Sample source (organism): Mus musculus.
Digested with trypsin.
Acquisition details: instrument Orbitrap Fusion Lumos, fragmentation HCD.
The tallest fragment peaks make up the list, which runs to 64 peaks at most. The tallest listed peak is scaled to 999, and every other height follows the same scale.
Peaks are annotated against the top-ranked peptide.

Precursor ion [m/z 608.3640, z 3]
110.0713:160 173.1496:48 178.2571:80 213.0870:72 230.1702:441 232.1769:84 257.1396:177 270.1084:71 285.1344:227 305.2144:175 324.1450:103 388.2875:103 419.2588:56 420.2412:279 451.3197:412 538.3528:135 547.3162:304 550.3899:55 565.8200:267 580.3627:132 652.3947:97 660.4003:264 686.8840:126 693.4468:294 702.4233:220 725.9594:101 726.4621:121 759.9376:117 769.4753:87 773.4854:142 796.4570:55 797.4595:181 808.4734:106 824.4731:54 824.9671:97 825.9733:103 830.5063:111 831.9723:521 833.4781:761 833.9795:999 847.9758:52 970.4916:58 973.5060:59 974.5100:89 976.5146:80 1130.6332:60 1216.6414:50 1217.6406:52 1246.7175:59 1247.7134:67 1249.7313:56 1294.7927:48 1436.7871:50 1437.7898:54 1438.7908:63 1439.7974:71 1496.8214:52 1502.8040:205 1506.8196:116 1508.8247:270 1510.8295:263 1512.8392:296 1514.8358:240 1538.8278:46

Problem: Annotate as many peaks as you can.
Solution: 305.2144 tag ion | 420.2412 b1 | 451.3197 y1 | 565.8200 b4²⁺ | 580.3627 y2 | 686.8840 b6²⁺ | 693.4468 y3 | 702.4233 y6²⁺ | 808.4734 y4 | 1130.6332 b4

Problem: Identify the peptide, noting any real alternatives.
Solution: [TMTpro]-DYK[TMTpro]DLEK[TMTpro] - 99%

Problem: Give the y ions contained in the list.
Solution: y1, y2, y3, y4 and y6.

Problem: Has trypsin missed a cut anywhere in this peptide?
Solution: 1 found, after K3.

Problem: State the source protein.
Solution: Mitochondrial transcription rescue factor 1 (Mtres1, Q9CQF4), residues 131 to 137.